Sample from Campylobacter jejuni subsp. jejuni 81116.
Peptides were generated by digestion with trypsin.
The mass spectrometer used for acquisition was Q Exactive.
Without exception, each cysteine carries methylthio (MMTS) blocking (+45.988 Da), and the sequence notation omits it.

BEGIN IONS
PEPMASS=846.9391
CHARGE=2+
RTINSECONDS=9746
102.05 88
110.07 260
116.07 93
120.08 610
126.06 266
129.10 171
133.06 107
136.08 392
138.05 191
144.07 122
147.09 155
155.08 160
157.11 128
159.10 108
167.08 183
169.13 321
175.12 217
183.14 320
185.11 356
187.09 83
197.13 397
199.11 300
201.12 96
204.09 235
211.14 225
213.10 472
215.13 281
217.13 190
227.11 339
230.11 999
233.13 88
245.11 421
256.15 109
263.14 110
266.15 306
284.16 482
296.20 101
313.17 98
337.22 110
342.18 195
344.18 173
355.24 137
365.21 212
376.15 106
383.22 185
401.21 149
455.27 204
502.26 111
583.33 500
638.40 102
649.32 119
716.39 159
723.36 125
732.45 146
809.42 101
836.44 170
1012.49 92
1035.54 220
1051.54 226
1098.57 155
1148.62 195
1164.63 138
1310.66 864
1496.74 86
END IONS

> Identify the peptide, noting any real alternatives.
#1 VPSVPDYVLGVFNMR	99%

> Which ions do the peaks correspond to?
175.12 (y_1), 723.36 (y_6), 836.44 (y_7), 1098.57 (y_9), 1310.66 (y_11), 1496.74 (y_13), 197.13 (b_2), 284.16 (b_3), 383.22 (b_4), 649.32 (y_5-NH3), 266.15 (b_3-H2O), 365.21 (b_4-H2O), 169.13 (a_2), 376.15 (internal-PDY), 120.08 (imm F), 136.08 (imm Y)

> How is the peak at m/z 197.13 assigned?
That peak, m/z 197.13, is b_2: the first 2 residues (VP), charge 1+.